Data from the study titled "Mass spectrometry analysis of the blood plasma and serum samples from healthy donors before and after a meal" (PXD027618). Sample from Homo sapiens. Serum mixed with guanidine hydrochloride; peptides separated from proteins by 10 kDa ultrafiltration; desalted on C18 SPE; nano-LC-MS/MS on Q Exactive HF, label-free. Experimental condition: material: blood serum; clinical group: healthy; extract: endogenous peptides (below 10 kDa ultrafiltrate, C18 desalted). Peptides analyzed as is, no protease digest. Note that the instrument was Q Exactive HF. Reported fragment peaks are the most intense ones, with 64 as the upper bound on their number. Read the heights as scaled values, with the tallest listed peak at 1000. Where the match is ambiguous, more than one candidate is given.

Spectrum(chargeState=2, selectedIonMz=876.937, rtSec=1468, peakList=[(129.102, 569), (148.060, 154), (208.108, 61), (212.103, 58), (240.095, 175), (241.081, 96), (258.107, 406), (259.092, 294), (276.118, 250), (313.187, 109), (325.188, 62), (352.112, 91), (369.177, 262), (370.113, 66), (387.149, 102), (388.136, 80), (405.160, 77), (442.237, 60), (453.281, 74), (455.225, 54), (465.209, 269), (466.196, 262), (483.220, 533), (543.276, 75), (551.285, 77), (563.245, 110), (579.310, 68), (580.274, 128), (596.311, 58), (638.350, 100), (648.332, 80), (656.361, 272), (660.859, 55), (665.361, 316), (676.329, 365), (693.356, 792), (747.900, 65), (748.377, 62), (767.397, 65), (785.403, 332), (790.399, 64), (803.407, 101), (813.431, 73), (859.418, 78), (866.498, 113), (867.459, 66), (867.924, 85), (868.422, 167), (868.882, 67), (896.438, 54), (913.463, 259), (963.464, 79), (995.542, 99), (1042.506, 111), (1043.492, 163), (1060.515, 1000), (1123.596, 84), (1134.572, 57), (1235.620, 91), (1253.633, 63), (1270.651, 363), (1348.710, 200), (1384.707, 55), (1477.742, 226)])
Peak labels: y1 = 148.060, int NP = 212.103, b2 = 241.081, y2-H2O = 258.107, y2-NH3 = 259.092, y2 = 276.118, int PSK = 313.187, int NPL = 325.188, b3 = 369.177, y3-H2O = 387.149, y3-NH3 = 388.136, y3 = 405.160, int KNPL = 453.281, a4 = 455.225, b4-H2O = 465.209, b4-NH3 = 466.196, b4 = 483.220, int PSKET = 543.276, b5-NH3 = 563.245, b5 = 580.274, int PSKETI = 656.361, a6 = 665.361, b6-NH3 = 676.329, b6 = 693.356, y13-H2O++ = 747.900, y13-NH3++ = 748.377, b7 = 790.399, b14++ = 803.407, parent-H2O++ = 867.924, parent-NH3++ = 868.422, y8 = 963.464, y9-H2O = 1042.506, y9-NH3 = 1043.492, y9 = 1060.515, b10 = 1134.572, b11 = 1235.620, y11-NH3 = 1253.633, y11 = 1270.651, b12 = 1348.710, y12 = 1384.707, b13 = 1477.742
Call: (pyro)-QEKNPLPSKETIEQE (0.99)
Theoretical neutral mass: 1751.8578 Da
Bond coverage: 11 of 14
Protein match: Thymosin beta-4 (TMSB4X, P62328)